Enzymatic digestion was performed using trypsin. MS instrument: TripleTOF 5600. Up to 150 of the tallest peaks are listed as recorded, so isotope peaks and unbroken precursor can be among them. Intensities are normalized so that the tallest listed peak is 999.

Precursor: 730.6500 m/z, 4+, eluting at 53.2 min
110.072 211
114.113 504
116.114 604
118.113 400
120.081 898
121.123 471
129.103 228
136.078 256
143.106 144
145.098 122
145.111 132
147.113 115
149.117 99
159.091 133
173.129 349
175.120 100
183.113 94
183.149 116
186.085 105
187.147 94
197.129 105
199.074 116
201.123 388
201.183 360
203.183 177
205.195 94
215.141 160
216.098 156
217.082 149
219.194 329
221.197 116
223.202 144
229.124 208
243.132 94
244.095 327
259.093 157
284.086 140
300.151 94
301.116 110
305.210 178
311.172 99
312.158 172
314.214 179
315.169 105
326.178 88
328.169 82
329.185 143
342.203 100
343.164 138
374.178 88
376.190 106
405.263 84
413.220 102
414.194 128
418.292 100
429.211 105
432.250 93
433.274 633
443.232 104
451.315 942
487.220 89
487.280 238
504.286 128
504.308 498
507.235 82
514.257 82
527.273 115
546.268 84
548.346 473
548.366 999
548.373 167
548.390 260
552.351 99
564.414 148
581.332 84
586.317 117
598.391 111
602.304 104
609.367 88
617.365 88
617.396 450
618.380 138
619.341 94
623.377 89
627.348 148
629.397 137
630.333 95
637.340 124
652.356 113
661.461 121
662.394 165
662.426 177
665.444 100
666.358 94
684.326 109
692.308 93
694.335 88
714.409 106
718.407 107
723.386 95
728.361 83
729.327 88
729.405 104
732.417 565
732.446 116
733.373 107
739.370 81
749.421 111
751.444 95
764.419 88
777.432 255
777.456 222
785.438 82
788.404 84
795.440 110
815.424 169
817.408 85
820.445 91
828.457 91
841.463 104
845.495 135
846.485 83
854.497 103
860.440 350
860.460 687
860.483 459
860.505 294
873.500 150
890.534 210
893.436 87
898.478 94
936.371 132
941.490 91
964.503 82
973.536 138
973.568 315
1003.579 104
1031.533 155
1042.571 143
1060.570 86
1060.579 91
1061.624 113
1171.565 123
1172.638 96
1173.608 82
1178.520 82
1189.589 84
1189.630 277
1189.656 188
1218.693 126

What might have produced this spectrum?
#1 [iTRAQ8plex]-QALDQLSEIGQDVSQLLDNPK[iTRAQ8plex] [0.99]

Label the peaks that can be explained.
114.11 -> tag reporter | 116.11 -> tag reporter | 118.11 -> tag reporter | 301.12 -> internal GQD | 311.17 -> internal QLS-H2O | 315.17 -> internal VSQ | 329.19 -> internal QLS | 342.20 -> internal LLD | 343.16 -> internal QDV | 433.27 -> b1 | 451.32 -> y1 | 487.28 -> b2-NH3 | 504.31 -> b2 | 548.37 -> y2 | 617.40 -> b3 | 662.43 -> y3 | 714.41 -> b4-H2O | 732.42 -> b4 | 777.43 -> y4 | 860.48 -> b5 | 873.50 -> y5-NH3 | 890.53 -> y5 | 973.57 -> b6 | 1042.57 -> b7-H2O | 1060.58 -> b7 | 1189.63 -> b8 | 1218.69 -> y8

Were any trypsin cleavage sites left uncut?
None present.